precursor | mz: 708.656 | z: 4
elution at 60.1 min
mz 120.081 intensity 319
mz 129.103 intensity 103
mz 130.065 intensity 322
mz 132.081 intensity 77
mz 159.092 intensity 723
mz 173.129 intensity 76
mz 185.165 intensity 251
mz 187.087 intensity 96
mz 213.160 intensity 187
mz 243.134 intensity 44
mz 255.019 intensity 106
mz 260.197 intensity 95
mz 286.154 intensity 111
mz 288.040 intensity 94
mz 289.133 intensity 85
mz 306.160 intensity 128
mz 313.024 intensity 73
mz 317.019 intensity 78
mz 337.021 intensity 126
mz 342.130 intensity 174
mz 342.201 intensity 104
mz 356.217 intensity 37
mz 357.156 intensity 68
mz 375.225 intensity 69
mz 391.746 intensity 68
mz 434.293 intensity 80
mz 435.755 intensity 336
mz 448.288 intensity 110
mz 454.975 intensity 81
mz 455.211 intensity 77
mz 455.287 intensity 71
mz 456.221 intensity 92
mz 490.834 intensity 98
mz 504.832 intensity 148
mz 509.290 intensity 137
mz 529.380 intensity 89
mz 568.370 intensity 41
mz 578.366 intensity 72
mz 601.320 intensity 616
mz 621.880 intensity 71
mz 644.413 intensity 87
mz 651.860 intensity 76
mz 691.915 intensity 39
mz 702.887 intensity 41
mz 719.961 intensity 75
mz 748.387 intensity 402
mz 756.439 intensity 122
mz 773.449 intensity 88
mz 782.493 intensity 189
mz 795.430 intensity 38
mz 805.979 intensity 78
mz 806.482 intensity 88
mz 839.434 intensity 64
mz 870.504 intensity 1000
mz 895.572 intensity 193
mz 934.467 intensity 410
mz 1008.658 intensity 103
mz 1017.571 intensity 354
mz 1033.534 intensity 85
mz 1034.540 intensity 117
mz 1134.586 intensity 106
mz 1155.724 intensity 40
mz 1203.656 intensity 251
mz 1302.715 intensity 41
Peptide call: VKGRVIEILFSWTVWFPEDIKIR, probability 99%
Theoretical neutral mass: 2830.5898 Da
Precursor neutral mass: 2830.595 Da
Residues whose order the peaks leave open: V1-E7, W12-T13, I20-R23
Fragment assignments:
870.504,y(7)
159.092,imm W
1017.571,y(8)
435.755,y(7)++
120.081,imm F
1203.656,y(9)
185.165,internal VI-CO
895.572,b(8)
782.493,b(7)
213.160,internal VI
342.130,internal PED
504.832,b(9)++
509.290,y(8)++
286.154,internal VW
448.288,b(8)++
342.201,internal VIE
1008.658,b(9)
529.380,y(4)
806.482,b(14)-H2O++ 13C
773.449,y(6)
644.413,y(5)
805.979,b(14)-H2O++
455.211,internal PEDI
651.860,y(10)++
578.366,b(10)++
455.287,internal VIEI
621.880,b(11)++
391.746,b(7)++
243.134,internal IE
1302.715,y(10)
1155.724,b(10)
795.430,y(12)++
356.217,internal IEI

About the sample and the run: The sample under study is from Homo sapiens. Proteins were cut into peptides with trypsin. How were the ions fragmented? By HCD.